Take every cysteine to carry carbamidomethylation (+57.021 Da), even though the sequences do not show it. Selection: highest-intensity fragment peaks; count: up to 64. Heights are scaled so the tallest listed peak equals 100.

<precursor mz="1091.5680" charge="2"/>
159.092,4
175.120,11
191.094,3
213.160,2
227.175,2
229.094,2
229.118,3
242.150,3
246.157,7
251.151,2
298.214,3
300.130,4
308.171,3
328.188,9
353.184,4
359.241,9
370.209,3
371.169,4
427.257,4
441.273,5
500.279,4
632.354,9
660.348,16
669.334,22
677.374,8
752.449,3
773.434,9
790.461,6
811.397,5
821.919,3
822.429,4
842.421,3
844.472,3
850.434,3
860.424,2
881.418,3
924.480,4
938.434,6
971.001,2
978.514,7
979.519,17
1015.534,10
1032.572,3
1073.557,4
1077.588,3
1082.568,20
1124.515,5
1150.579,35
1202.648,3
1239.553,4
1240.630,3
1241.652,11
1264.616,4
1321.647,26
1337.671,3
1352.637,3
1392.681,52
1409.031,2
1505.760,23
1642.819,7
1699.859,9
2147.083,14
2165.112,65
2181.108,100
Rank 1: QLGALGHIAGNPELSYSDLAR (confidence 99%)
Observed mass: 2181.121 Da
Stretches of unproven order: Q1-L2, G3-A4, P12-E13, S15-D18
Ion assignments: {"y1": 175.120, "int DL": 229.118, "b2": 242.150, "y2": 246.157, "int HI": 251.151, "int LGH": 308.171, "b4-NH3": 353.184, "y3": 359.241, "b4": 370.209, "b7-NH3": 660.348, "b7": 677.374, "b8-NH3": 773.434, "b8": 790.461, "y7": 811.397, "y15²⁺": 821.919, "b9-NH3": 844.472, "y16²⁺": 850.434, "y8": 924.480, "y19²⁺": 971.001, "b11-NH3": 1015.534, "b11": 1032.572, "precursor-H2O²⁺": 1082.568, "y10": 1150.579, "y11": 1264.616, "y12": 1321.647, "y13": 1392.681, "y14": 1505.760, "y15": 1642.819, "y16": 1699.859}

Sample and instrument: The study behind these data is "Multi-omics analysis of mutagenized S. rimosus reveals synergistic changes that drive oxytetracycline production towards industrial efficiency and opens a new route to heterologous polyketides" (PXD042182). Source organism: Streptomyces rimosus subsp. rimosus. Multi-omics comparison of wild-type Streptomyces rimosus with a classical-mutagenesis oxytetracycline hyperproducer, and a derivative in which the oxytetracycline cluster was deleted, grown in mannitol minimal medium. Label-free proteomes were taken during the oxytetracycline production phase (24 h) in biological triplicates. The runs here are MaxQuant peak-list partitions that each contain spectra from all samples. Conditions of this sample: material: cells. The sample was digested using trypsin. Mass spectrometer: Q Exactive HF. Fragment m/z values are singly charged equivalents where a charge could be assigned, and as recorded otherwise.